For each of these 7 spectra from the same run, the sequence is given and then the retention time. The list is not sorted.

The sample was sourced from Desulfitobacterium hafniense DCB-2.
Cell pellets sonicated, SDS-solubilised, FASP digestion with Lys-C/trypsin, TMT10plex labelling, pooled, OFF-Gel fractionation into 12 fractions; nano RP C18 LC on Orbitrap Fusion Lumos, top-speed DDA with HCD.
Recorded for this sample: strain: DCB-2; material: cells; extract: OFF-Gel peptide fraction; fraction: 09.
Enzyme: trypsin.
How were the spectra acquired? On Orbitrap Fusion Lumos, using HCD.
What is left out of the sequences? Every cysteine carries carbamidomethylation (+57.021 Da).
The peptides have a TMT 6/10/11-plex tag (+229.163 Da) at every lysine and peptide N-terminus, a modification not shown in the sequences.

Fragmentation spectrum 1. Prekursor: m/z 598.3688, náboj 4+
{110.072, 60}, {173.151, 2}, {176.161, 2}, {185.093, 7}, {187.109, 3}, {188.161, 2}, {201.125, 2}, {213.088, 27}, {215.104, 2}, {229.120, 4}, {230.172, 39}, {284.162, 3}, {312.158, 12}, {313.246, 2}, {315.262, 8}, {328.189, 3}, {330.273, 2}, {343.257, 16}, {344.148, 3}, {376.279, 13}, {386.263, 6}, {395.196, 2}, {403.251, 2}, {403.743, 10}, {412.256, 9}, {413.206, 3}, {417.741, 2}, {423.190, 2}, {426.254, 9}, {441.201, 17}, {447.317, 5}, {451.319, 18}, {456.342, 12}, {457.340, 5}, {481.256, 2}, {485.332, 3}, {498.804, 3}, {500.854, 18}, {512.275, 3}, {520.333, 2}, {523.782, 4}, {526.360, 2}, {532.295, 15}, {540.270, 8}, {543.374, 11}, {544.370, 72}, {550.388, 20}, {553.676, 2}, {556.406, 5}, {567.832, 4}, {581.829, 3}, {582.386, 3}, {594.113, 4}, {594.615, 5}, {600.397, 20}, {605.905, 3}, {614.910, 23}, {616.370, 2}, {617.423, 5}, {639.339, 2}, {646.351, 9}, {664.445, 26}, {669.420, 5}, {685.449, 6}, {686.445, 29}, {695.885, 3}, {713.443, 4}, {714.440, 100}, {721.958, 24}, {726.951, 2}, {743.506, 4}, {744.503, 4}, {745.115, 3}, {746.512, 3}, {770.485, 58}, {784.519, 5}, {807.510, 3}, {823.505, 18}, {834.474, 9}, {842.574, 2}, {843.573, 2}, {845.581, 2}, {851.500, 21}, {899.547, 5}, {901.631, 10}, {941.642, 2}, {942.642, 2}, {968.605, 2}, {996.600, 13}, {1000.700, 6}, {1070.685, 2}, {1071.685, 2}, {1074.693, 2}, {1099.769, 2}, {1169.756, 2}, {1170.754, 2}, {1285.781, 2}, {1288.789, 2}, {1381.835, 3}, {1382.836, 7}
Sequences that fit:
  ILSGNHPDVEVVKPAK, 99%
Annotated peaks: Imm-H at 110.072, int(PD-CO) at 185.093, int(DV-CO) at 187.109, int(LS) at 201.125, int(PD) at 213.088, int(DV) at 215.104, int(VE) at 229.120, intact tag at 230.172, int(PDV) at 312.158, a1 at 315.262, int(VEV) at 328.189, b1 at 343.257, int(DVE) at 344.148, y1 at 376.279, b6-NH3²⁺ at 417.741, b6²⁺ at 426.254, int(PDVE) at 441.201, y2 at 447.317, y4²⁺ at 451.319, b2 at 456.342, int(VK) at 457.340, y5²⁺ at 500.854, b8-NH3²⁺ at 523.782, y3-H2O at 526.360, b8²⁺ at 532.295, int(PDVEV) at 540.270, b3 at 543.374, y3 at 544.370, y6²⁺ at 550.388, int(VVK) at 556.406, b9²⁺ at 581.829, b4-H2O at 582.386, precursor-NH3⁴⁺ at 594.113, b4 at 600.397, y7-H2O²⁺ at 605.905, y7²⁺ at 614.910, b13³⁺ at 616.370, int(PDVEVV) at 639.339, b10²⁺ at 646.351, y8²⁺ at 664.445, int(EVVK) at 685.449, a5 at 686.445, b11²⁺ at 695.885, y9-NH3²⁺ at 713.443, b5 at 714.440, y9²⁺ at 721.958, y10²⁺ at 770.485, a6 at 823.505, b6-NH3 at 834.474, b6 at 851.500, y4 at 901.631, y5 at 1000.700, y6 at 1099.769
RT: 80.4 min

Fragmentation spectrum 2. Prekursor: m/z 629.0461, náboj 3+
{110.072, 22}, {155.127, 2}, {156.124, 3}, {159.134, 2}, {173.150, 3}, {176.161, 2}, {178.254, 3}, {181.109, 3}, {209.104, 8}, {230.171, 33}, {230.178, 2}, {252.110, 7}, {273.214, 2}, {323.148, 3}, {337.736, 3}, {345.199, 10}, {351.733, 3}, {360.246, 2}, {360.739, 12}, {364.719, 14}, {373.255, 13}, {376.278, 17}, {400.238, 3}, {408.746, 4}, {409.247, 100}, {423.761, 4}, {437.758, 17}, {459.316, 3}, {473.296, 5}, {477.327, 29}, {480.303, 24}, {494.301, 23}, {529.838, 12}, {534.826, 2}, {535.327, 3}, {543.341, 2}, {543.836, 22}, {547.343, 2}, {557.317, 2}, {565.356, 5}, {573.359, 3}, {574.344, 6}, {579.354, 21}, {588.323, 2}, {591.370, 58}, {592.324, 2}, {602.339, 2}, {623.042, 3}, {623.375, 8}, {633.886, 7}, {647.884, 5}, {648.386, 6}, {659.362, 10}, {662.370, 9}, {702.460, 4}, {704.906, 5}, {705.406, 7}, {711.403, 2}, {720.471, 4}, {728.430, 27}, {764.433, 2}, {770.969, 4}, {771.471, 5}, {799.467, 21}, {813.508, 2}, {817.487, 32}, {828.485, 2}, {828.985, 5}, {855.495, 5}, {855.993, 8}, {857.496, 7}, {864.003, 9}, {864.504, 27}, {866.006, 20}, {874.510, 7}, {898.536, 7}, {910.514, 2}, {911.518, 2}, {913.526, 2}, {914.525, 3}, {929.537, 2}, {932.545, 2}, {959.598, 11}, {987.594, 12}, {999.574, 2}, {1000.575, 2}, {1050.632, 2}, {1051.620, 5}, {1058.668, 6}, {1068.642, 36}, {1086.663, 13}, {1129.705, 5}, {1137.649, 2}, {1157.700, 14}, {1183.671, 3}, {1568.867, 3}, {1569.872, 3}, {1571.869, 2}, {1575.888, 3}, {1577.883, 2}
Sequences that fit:
  DKDGIVAHNTK, 99%
Annotated peaks: Imm-H at 110.072, int(AH-CO) at 181.109, int(AH) at 209.104, intact tag at 230.171, int(HN) at 252.110, int(AHN) at 323.148, b1 at 345.199, b2²⁺ at 351.733, y4²⁺ at 364.719, y1 at 376.278, y5²⁺ at 400.238, b3²⁺ at 409.247, b4²⁺ at 437.758, y2-H2O at 459.316, int(KD) at 473.296, y2 at 477.327, b5²⁺ at 494.301, y8²⁺ at 534.826, b6-NH3²⁺ at 535.327, b6²⁺ at 543.836, y3-H2O at 573.359, y3-NH3 at 574.344, b7²⁺ at 579.354, y3 at 591.370, precursor-H2O³⁺ at 623.042, precursor-NH3³⁺ at 623.375, b8²⁺ at 647.884, b8²⁺ iso1 at 648.386, b2 at 702.460, b9²⁺ at 704.906, b9²⁺ iso1 at 705.406, y4-NH3 at 711.403, y4 at 728.430, y10²⁺ at 770.969, y10²⁺ iso1 at 771.471, y5 at 799.467, b3 at 817.487, b4 at 874.510, y6 at 898.536, a5 at 959.598, b5 at 987.594, y8-H2O at 1050.632, y8-NH3 at 1051.620, a6 at 1058.668, y8 at 1068.642, b6 at 1086.663, a7 at 1129.705, b7 at 1157.700, y9 at 1183.671
RT: 55.5 min

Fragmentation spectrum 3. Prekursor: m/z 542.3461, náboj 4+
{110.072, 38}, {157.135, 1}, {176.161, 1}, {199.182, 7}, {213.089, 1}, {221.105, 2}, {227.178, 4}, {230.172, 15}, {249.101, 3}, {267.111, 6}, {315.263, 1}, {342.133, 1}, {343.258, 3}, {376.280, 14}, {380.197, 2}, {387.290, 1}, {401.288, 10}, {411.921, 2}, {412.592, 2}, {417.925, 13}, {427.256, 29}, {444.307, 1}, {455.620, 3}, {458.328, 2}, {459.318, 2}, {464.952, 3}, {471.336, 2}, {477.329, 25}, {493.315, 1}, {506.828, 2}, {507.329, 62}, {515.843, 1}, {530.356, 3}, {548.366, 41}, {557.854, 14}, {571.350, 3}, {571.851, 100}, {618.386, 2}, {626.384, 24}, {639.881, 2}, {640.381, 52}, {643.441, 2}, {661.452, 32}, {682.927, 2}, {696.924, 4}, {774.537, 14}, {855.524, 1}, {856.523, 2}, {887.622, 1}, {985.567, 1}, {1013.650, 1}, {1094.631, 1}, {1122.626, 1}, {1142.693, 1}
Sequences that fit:
  LTKPDEHIIIATK, 99%
Annotated peaks: Imm-H at 110.072, int(II-CO) at 199.182, int(PD) at 213.089, int(II) at 227.178, intact tag at 230.172, int(EH-H2O) at 249.101, int(EH) at 267.111, a1 at 315.263, int(PDE) at 342.133, b1 at 343.258, y1 at 376.280, int(EHI) at 380.197, b3²⁺ at 401.288, b7³⁺ at 427.256, b2 at 444.307, y2-H2O at 459.318, b8³⁺ at 464.952, y2 at 477.329, b5²⁺ at 507.329, y3-H2O at 530.356, y3 at 548.366, b6²⁺ at 571.851, b7²⁺ at 640.381, y4-H2O at 643.441, y4 at 661.452, b8²⁺ at 696.924, y5 at 774.537, y6 at 887.622, b5 at 1013.650, b6 at 1142.693
RT: 81.7 min

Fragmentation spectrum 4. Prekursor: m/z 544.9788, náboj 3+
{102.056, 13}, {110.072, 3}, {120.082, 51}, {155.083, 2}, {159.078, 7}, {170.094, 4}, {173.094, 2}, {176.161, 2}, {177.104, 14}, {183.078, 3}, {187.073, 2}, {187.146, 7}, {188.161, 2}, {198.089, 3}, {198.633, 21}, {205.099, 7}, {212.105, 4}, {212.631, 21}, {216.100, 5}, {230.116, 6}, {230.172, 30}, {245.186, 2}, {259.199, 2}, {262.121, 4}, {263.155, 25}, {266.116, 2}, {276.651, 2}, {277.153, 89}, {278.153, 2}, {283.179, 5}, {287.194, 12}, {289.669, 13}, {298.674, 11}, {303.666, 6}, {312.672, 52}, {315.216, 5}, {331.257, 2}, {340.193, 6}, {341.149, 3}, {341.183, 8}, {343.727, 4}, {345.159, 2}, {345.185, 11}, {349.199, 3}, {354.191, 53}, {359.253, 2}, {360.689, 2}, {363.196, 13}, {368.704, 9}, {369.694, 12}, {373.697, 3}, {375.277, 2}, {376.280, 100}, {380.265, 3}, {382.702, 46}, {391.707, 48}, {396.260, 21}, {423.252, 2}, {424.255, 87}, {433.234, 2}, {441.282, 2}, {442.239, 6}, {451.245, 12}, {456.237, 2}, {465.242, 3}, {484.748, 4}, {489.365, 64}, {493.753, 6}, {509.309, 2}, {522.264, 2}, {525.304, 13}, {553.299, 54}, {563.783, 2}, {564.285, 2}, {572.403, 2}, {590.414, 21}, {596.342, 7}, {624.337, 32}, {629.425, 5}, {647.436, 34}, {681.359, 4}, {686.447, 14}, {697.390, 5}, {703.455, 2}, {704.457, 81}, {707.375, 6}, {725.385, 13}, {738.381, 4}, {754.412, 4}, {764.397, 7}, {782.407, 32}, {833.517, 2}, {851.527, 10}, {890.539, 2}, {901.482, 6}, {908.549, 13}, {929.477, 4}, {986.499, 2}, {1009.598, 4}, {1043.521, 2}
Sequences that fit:
  GHEATGFGGTLK, 99%
Annotated peaks: Imm-E at 102.056, Imm-H at 110.072, Imm-F at 120.082, int(AT-H2O) at 155.083, int(TG) at 159.078, int(AT) at 173.094, int(GF-CO) at 177.104, int(GGT-H2O) at 198.089, int(GF) at 205.099, int(ATG-H2O) at 212.105, b2²⁺ at 212.631, int(GGT) at 216.100, int(ATG) at 230.116, intact tag at 230.172, y2²⁺ at 245.186, a1 at 259.199, int(GFG) at 262.121, b3²⁺ at 277.153, b1 at 287.194, b4-H2O²⁺ at 303.666, b4²⁺ at 312.672, y4-H2O²⁺ at 315.216, y5-H2O²⁺ at 343.727, b5-H2O²⁺ at 354.191, y1-NH3 at 359.253, b5²⁺ at 363.196, y1 at 376.280, b6-H2O²⁺ at 382.702, b6²⁺ at 391.707, a2 at 396.260, b2 at 424.255, b7-H2O²⁺ at 456.237, b7²⁺ at 465.242, b8-H2O²⁺ at 484.748, y2 at 489.365, b8²⁺ at 493.753, b9²⁺ at 522.264, a3 at 525.304, b3 at 553.299, b10-H2O²⁺ at 563.783, b10-H2O²⁺ iso1 at 564.285, y3-H2O at 572.403, y3 at 590.414, y10-H2O²⁺ at 596.342, b4 at 624.337, y4-H2O at 629.425, y4 at 647.436, y5-H2O at 686.447, a5 at 697.390, y5 at 704.457, b5-H2O at 707.375, b5 at 725.385, a6 at 754.412, b6-H2O at 764.397, b6 at 782.407, y6-H2O at 833.517, y6 at 851.527, y7-H2O at 890.539, a7 at 901.482, y7 at 908.549, b7 at 929.477, b8 at 986.499, y8 at 1009.598, b9 at 1043.521
RT: 66.3 min

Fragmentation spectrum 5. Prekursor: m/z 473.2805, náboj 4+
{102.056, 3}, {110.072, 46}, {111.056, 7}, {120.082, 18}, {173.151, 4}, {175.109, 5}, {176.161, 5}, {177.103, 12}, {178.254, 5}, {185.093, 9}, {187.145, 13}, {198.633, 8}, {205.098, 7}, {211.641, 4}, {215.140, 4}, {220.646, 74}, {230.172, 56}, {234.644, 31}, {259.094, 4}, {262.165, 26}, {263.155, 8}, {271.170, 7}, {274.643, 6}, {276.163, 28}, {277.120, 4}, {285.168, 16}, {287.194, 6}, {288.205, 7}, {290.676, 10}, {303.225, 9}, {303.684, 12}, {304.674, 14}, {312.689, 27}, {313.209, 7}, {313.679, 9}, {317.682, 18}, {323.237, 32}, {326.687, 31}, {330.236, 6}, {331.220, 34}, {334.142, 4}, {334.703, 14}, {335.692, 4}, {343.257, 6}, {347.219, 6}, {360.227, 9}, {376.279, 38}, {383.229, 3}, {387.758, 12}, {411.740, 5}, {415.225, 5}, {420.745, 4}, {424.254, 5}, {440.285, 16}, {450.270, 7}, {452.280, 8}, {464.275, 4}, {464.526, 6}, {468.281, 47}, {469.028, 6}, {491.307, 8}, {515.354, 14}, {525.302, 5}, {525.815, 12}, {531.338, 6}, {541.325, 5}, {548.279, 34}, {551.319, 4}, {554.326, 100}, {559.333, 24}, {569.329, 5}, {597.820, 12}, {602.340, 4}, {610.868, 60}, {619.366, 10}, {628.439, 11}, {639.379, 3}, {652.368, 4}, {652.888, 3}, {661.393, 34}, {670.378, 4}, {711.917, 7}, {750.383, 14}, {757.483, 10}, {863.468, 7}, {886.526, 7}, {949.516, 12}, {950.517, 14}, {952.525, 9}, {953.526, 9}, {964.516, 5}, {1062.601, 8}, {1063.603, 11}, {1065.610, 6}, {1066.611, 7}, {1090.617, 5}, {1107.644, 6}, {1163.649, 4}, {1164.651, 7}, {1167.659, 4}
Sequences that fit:
  THTTLGFEELRK, 99%
Annotated peaks: Imm-E at 102.056, Imm-H at 110.072, Imm-F at 120.082, int(GF-CO) at 177.103, int(TL-CO) at 187.145, int(GF) at 205.098, int(TL) at 215.140, intact tag at 230.172, b2²⁺ at 234.644, int(EE) at 259.094, b3-H2O²⁺ at 276.163, int(FE) at 277.120, b3²⁺ at 285.168, a1 at 303.225, y3²⁺ at 323.237, b4-H2O²⁺ at 326.687, b1 at 331.220, int(GFE) at 334.142, b4²⁺ at 335.692, y1 at 376.279, b5-H2O²⁺ at 383.229, y4²⁺ at 387.758, b6-H2O²⁺ at 411.740, b6²⁺ at 420.745, a2 at 440.285, b2-H2O at 450.270, y5²⁺ at 452.280, b2 at 468.281, precursor-NH3⁴⁺ at 469.028, y2-NH3 at 515.354, y6²⁺ at 525.815, b3-H2O at 551.319, y7²⁺ at 554.326, b3 at 569.329, y8²⁺ at 610.868, y3-NH3 at 628.439, b4-H2O at 652.368, y9²⁺ at 661.393, b4 at 670.378, y10²⁺ at 711.917, y4-NH3 at 757.483, y5-NH3 at 886.526, y7-NH3 at 1090.617, y7 at 1107.644
RT: 73.5 min

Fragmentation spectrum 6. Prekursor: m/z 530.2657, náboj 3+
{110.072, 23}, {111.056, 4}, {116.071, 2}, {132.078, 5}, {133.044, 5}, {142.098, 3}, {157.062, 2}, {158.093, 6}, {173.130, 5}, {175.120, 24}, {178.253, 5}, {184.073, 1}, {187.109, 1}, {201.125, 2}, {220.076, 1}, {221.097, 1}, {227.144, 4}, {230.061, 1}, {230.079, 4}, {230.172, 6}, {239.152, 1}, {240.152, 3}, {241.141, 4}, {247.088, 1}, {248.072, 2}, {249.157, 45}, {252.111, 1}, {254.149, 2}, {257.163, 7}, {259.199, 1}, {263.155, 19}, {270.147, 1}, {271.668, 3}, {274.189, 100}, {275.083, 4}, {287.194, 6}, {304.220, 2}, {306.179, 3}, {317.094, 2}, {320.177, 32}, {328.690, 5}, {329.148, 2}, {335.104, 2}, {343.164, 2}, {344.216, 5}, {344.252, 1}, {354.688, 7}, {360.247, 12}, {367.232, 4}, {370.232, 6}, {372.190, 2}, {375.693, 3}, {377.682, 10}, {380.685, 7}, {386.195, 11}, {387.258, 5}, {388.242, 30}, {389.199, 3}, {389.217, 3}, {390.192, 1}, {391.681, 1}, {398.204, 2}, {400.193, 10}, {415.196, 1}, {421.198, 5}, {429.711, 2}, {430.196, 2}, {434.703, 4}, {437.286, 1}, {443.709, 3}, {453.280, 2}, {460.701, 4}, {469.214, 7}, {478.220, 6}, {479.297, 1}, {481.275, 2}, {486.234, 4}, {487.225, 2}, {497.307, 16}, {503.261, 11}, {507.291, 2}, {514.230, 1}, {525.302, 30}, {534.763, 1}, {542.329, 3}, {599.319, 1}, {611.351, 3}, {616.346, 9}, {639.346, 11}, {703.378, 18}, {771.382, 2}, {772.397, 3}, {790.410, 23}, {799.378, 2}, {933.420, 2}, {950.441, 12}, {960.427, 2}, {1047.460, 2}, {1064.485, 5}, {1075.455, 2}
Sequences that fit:
  GTHNCSSLNDVR, 99%
Annotated peaks: Imm-H at 110.072, Imm-C(cam) at 133.044, y1-NH3 at 158.093, int(SL-CO) at 173.130, y1 at 175.120, int(SL) at 201.125, int(CS-CO) at 220.076, int(CS-H2O) at 230.061, int(ND) at 230.079, intact tag at 230.172, int(NC-CO) at 247.088, int(CS) at 248.072, int(HN) at 252.111, b3-H2O²⁺ at 254.149, y2-NH3 at 257.163, a1 at 259.199, b3²⁺ at 263.155, y2 at 274.189, int(NC) at 275.083, b1 at 287.194, int(CSS-H2O) at 317.094, b4²⁺ at 320.177, int(NDV) at 329.148, int(CSS) at 335.104, int(LND) at 343.164, a2 at 360.247, b2-H2O at 370.232, y3-NH3 at 372.190, b2 at 388.242, y3 at 389.217, b5-NH3²⁺ at 391.681, b5²⁺ at 400.193, int(SLND) at 430.196, b6-H2O²⁺ at 434.703, b6²⁺ at 443.709, b7-H2O²⁺ at 478.220, y4-NH3 at 486.234, b7²⁺ at 487.225, a3 at 497.307, y4 at 503.261, b3-H2O at 507.291, b3 at 525.302, b8-H2O²⁺ at 534.763, y5-NH3 at 599.319, a4 at 611.351, y5 at 616.346, b4 at 639.346, y6 at 703.378, a5 at 771.382, y7-H2O at 772.397, y7 at 790.410, b5 at 799.378, y8-NH3 at 933.420, y8 at 950.441, y9-NH3 at 1047.460, y9 at 1064.485
RT: 45.5 min

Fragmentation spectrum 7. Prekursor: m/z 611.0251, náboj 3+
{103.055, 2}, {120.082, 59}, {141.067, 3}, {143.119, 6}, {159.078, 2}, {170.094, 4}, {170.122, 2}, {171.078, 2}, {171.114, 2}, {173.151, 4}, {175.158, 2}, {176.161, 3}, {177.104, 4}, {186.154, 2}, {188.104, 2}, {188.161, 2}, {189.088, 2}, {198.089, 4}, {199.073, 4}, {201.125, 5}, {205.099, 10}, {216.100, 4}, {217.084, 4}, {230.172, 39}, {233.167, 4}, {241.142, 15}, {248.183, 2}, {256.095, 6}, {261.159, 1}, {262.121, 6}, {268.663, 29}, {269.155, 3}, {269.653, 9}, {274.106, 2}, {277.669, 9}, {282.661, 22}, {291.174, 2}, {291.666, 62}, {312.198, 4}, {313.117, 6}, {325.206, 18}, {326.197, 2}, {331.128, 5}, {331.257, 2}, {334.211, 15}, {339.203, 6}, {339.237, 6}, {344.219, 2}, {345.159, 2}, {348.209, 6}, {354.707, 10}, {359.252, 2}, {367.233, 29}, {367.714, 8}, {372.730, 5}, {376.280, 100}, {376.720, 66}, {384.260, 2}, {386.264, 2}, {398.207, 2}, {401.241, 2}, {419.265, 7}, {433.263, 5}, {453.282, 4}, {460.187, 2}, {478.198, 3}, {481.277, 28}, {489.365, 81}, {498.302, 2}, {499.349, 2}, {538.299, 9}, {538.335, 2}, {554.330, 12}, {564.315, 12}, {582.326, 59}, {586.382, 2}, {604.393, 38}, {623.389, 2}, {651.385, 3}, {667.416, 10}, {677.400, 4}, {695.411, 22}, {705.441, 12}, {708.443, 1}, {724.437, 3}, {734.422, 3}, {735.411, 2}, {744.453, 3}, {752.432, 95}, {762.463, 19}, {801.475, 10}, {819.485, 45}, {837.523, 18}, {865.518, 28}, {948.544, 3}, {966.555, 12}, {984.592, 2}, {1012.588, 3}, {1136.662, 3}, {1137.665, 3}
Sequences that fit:
  HNTIGLFGGTDIK, 99%
Annotated peaks: Imm-F at 120.082, int(GT-H2O) at 141.067, int(IG-CO) at 143.119, int(GT) at 159.078, int(IG) at 171.114, int(FG-CO) at 177.104, int(NT-CO) at 188.104, int(TD-CO) at 189.088, int(NT-H2O) at 198.089, int(TD-H2O) at 199.073, int(FG) at 205.099, int(NT) at 216.100, int(TD) at 217.084, intact tag at 230.172, b2²⁺ at 241.142, int(GTD-H2O) at 256.095, int(FGG) at 262.121, int(GTD) at 274.106, b3-H2O²⁺ at 282.661, b3²⁺ at 291.666, int(GGTD) at 331.128, b4-H2O²⁺ at 339.203, a1 at 339.237, y4-H2O²⁺ at 344.219, b4²⁺ at 348.209, y1-NH3 at 359.252, b1 at 367.233, b5-H2O²⁺ at 367.714, y5-H2O²⁺ at 372.730, y1 at 376.280, b5²⁺ at 376.720, y6-H2O²⁺ at 401.241, b6²⁺ at 433.263, a2 at 453.282, b2 at 481.277, y2 at 489.365, a3 at 554.330, b3-H2O at 564.315, b3 at 582.326, y3-H2O at 586.382, y3 at 604.393, a4 at 667.416, b4-H2O at 677.400, b4 at 695.411, y4 at 705.441, a5 at 724.437, b5-H2O at 734.422, b5-NH3 at 735.411, y5-H2O at 744.453, b5 at 752.432, y5 at 762.463, y6-H2O at 801.475, y6 at 819.485, a6 at 837.523, b6 at 865.518, y7-H2O at 948.544, y7 at 966.555, a7 at 984.592, b7 at 1012.588, y9 at 1136.662, y9 iso1 at 1137.665
RT: 86.0 min